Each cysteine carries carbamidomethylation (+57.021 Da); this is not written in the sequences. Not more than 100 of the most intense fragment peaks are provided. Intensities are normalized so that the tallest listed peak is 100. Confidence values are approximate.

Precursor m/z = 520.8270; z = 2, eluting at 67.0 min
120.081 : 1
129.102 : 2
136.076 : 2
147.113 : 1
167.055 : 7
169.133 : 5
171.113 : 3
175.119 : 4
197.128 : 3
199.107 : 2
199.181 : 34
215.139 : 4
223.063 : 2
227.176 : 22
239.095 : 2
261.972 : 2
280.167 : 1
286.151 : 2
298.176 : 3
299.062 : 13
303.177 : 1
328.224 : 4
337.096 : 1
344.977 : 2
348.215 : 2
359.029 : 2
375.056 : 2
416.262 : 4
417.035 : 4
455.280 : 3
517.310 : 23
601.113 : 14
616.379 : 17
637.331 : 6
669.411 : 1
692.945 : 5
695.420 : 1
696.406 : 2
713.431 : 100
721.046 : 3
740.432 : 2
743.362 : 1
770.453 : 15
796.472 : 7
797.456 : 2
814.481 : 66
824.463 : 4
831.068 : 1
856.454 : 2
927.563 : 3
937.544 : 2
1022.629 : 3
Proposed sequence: LITPVTLQR
P(correct): 0.99
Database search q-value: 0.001
Measured neutral mass: 1039.639 Da
Stretches of unproven order: none
Marked peaks: [(169.13, "internal PV-CO"), (171.11, "internal TP-CO"), (175.12, "y1"), (197.13, "internal PV"), (199.11, "internal TP"), (199.18, "a2"), (215.14, "internal IT"), (227.18, "b2"), (280.17, "internal TPV-H2O"), (286.15, "y2-NH3"), (298.18, "internal TPV"), (303.18, "y2"), (328.22, "b3"), (348.22, "y6-H2O²⁺"), (416.26, "y3"), (455.28, "y8-H2O²⁺"), (517.31, "y4"), (616.38, "y5"), (695.42, "y6-H2O"), (696.41, "y6-NH3"), (713.43, "y6"), (796.47, "y7-H2O"), (797.46, "y7-NH3"), (814.48, "y7"), (927.56, "y8")]

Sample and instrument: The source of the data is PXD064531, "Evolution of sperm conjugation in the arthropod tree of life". The sample: organism: Lepyronia quadrangularis; material: spermatostyles (pooled from several males); extract: SDS-PAGE gel slice, in-gel tryptic digest; fraction: gel slice 4. The protease used was trypsin. Measurements were performed with Orbitrap Fusion Lumos as the instrument.